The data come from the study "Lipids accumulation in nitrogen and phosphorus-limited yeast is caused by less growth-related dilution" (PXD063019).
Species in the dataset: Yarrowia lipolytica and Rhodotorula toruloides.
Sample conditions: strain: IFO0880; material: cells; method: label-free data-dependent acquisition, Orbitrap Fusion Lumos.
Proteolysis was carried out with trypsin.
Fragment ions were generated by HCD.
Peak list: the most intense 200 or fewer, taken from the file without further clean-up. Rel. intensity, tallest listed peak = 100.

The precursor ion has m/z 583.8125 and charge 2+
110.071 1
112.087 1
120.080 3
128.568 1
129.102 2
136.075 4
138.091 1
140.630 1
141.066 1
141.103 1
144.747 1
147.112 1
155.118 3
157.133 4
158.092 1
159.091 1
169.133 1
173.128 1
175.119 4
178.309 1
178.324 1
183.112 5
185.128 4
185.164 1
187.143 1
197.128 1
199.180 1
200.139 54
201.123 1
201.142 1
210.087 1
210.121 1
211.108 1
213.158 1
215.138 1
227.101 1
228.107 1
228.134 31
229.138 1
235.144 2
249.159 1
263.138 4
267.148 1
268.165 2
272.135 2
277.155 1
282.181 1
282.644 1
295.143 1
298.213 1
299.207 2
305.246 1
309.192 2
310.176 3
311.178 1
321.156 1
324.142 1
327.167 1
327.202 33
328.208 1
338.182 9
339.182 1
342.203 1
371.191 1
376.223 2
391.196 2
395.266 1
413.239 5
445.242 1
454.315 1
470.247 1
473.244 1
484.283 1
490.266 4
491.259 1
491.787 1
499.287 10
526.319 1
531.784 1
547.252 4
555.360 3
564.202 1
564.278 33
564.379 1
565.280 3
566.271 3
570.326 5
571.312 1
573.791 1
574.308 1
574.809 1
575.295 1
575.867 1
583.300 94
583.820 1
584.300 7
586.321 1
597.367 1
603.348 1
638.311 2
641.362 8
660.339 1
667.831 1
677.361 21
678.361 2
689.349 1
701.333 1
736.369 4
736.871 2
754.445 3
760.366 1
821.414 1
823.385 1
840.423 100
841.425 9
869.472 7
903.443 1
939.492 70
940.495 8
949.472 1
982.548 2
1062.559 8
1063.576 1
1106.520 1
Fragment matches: immonium R-NH3 = 112.087, immonium Y = 136.075, y1-NH3 = 158.092, y1 = 175.119, internal-LV-CO = 185.164, a2 = 200.139, a2 13C = 201.142, b2-H2O = 210.121, b2-NH3 = 211.108, internal-LV = 213.158, internal-PE = 227.101, b2 = 228.134, b2 13C = 229.138, internal-VY-CO = 235.144, internal-YL-CO = 249.159, internal-VY = 263.138, internal-YL = 277.155, y4++ = 282.644, a3 = 299.207, b3-H2O = 309.192, b3-NH3 = 310.176, b3-NH3 13C = 311.178, y2-NH3 = 321.156, b3 = 327.202, b3 13C = 328.208, y2 = 338.182, y2 13C = 339.182, internal-LVY = 376.223, y7++ = 470.247, b4-NH3 = 473.244, b4 = 490.266, y4-NH3 = 547.252, y4 = 564.278, y4 13C = 565.280, precursor-NH3++ = 575.295, b5-NH3 = 586.321, b5 = 603.348, y5-NH3 = 660.339, y5 = 677.361, y5 13C = 678.361, y6 = 840.423, y6 13C = 841.425, y7 = 939.492, y7 13C = 940.495
Putative IDs:
#1 NLVYLPEYR (prob. 0.99)
Formula: C55H83N13O15
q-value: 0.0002
Order taken from the database: N1-L2, P6-E7
Likely co-fragmented peptide: ALIDIAAPPTGK, 2+, precursor 583.84. Ions: y1 = 147.112, b2 = 185.128, b3 = 298.213, b4 = 413.239, y5 = 499.287, b5 = 526.319, y6 = 570.326, y7 = 641.362, y8 = 754.445, y9 = 869.472